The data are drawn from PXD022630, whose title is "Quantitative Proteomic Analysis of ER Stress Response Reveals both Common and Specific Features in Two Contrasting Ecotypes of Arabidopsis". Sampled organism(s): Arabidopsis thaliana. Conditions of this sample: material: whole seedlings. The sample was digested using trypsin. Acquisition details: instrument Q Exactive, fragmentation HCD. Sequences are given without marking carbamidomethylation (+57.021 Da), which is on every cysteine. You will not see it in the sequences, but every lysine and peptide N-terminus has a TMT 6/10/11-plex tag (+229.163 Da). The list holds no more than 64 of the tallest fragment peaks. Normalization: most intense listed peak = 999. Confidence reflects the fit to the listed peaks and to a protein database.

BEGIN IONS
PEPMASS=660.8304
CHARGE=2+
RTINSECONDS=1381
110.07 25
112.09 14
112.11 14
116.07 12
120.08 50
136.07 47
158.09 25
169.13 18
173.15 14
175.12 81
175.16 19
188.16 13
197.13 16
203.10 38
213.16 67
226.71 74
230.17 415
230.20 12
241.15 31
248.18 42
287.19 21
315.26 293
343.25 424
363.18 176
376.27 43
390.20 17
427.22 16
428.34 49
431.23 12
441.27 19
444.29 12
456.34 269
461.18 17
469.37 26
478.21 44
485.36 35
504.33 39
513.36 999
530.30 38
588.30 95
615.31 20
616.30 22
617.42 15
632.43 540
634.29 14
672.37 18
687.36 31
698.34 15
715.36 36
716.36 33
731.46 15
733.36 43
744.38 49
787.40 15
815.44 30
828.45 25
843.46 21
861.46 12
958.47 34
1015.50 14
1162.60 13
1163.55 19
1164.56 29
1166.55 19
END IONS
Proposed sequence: GWDVGVN[Deamidated]GMR (prob. 90%)
Elemental formula: C54[13C]4H90N15[15N]O17S
Mass error: -2.5 ppm
Share of listed intensity explained: 23%
Precursor neutral mass: 1319.646 Da
Residues the ladder does not order: W2-D3
Peak annotations: 175.12 = y1, 363.18 = y3, 478.21 = y4, 634.29 = y6, 733.36 = y7, 287.19 = b1, 588.30 = b3, 687.36 = b4, 744.38 = b5, 843.46 = b6, 958.47 = b7, 1015.50 = b8, 158.09 = y1-NH3, 461.18 = y4-NH3, 112.09 = immonium R-NH3, 230.17 = intact tag